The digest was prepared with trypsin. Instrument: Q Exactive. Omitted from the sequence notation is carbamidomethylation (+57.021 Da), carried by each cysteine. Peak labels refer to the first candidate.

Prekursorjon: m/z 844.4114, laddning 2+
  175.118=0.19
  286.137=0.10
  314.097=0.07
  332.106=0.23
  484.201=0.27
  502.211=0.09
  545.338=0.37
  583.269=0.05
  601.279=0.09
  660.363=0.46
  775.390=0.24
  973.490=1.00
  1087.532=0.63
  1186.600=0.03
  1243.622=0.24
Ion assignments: 175.12 -> y1, 286.14 -> internal DLG, 314.10 -> b3-H2O, 332.11 -> b3, 484.20 -> b5-H2O, 502.21 -> b5, 545.34 -> y5, 583.27 -> b6-H2O, 601.28 -> b6, 660.36 -> y6, 775.39 -> y7, 973.49 -> y9, 1087.53 -> y10, 1186.60 -> y11, 1243.62 -> y12
Peptide call: ESDLGVNPTDDGTVIR
Confidence: near certain, 99%
Modifications: none | Share of listed intensity explained: 100% | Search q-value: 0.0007 | Precursor neutral mass: 1686.808 Da